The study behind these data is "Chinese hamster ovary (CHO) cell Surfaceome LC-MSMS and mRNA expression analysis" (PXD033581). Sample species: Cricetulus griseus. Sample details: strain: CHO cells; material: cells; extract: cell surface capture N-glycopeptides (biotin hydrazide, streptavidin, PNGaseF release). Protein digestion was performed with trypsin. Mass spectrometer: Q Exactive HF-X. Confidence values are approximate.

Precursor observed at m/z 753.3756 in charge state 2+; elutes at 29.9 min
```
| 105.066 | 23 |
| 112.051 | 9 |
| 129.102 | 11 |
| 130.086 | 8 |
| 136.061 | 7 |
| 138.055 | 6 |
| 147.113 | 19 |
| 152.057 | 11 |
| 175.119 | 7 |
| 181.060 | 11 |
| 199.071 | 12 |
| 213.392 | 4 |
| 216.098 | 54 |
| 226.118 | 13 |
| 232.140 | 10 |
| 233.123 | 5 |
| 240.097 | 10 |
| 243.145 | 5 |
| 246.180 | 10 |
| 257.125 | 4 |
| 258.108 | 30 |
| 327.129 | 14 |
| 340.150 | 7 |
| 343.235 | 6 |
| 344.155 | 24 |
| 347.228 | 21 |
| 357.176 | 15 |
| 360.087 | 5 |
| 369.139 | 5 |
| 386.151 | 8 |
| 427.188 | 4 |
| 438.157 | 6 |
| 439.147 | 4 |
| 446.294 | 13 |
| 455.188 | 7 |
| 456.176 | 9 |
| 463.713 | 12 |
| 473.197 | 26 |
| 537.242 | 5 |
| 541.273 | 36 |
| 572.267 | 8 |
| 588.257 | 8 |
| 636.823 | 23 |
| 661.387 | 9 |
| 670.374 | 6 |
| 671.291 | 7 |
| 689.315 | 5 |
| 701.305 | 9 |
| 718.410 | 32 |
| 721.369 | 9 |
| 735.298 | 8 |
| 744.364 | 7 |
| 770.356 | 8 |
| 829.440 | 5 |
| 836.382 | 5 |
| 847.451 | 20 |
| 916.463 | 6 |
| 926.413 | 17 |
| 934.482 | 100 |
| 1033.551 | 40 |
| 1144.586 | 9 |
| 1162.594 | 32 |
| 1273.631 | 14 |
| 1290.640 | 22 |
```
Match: SQQEVSEGSQVTVK (99%)
Modifications: none
Formula: C61H104N18O26
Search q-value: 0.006
From protein: Intercellular adhesion molecule 1 (ICAM1, Q9ERF7)
Organism: Cricetulus griseus
Measured neutral mass: 1504.737 Da
Peptide ends: one end was not made by the enzyme
Fragment ions: 129.102 (y1-H2O), 130.086 (y1-NH3), 147.113 (y1), 199.071 (b2-NH3), 216.098 (b2), 240.097 (internal QE-H2O), 246.180 (y2), 257.125 (internal QQ), 258.108 (internal QE), 327.129 (b3-NH3), 344.155 (b3), 347.228 (y3), 357.176 (internal QEV), 446.294 (y4), 455.188 (b4-H2O), 456.176 (b4-NH3), 473.197 (b4), 572.267 (b5), 636.823 (y12-H2O++), 661.387 (y6), 718.410 (y7), 744.364 (precursor-H2O++), 829.440 (y8-H2O), 847.451 (y8), 934.482 (y9), 1033.551 (y10), 1144.586 (y11-H2O), 1162.594 (y11), 1273.631 (y12-NH3), 1290.640 (y12)